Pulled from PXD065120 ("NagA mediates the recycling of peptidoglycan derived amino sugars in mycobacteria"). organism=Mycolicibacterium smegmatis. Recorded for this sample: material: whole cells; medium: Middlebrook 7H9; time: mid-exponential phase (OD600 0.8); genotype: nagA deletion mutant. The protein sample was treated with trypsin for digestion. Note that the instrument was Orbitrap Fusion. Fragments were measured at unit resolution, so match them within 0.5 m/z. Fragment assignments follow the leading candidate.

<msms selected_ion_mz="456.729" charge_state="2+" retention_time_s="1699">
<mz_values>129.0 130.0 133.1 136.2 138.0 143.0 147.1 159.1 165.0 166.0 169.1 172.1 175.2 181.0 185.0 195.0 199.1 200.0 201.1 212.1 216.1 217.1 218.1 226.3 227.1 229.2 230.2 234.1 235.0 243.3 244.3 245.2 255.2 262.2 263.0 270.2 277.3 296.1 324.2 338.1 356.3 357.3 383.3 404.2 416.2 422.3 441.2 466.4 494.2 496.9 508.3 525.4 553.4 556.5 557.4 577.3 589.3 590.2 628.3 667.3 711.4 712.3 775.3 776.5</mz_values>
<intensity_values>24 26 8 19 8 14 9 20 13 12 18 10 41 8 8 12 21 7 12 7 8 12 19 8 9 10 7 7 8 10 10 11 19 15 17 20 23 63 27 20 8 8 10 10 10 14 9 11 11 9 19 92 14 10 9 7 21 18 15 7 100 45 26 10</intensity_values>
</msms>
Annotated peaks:
175.2  y1 +R
589.3  y5
775.3  y6 +W
324.2  b2 +HW
494.2  b4 +GL
255.2  y2-NH3
296.1  a2
159.1  imm. W
776.5  y6 13C
Plausible peptides:
  HWGLM(ox)PR (prob. 0.95)
PTMs: oxidation on M5; Elemental formula: C41H61N13O9S; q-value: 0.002; Species: Mycolicibacterium smegmatis